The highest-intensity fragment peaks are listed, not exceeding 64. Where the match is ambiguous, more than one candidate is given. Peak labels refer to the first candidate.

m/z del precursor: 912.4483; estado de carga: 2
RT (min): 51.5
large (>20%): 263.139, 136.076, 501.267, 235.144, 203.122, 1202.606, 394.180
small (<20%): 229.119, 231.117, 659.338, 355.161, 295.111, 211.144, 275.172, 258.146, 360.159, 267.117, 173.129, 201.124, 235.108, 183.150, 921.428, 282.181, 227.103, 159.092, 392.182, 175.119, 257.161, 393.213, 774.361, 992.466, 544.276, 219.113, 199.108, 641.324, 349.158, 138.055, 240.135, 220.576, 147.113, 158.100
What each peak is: 136.08 -> Y immonium, 147.11 -> y1, 183.15 -> int PL-CO, 199.11 -> int TP, 201.12 -> int VE-CO, 203.12 -> int MV-CO, 211.14 -> int PL, 219.11 -> int AF, 227.10 -> int EP, 229.12 -> int VE, 231.12 -> int MV, 235.14 -> a2, 257.16 -> y2-H2O, 258.15 -> y2-NH3, 263.14 -> b2, 267.12 -> int YM-CO, 275.17 -> y2, 282.18 -> int PLA, 295.11 -> int YM, 355.16 -> int PEQ, 360.16 -> int MVE, 394.18 -> b3, 501.27 -> y4, 544.28 -> y10-H2O++, 641.32 -> y6-H2O, 659.34 -> y6, 774.36 -> y7, 921.43 -> y8, 992.47 -> y9, 1202.61 -> y11
Possible peptides:
1. VYMVEPLAFDGTPEQK (99%)
PTMs: none
Error: +0.5 ppm
Share of listed intensity explained: 88%
Organism: Equus caballus
Order not fixed by the main ion series: V1-Y2, V4-E5, P6-L7, G11-T12, P13-E14

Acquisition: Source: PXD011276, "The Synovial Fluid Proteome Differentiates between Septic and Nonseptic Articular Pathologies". Source organism: Equus caballus. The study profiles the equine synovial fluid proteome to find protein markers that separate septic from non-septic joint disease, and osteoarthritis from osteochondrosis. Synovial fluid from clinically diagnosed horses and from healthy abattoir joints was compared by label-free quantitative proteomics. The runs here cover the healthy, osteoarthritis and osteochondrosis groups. Sample conditions: material: synovial fluid; health: healthy; collection: post mortem, abattoir; extract: ProteoMiner low-abundance protein enrichment, on-bead tryptic digest. The proteins underwent trypsin digestion. The instrument was Q Exactive.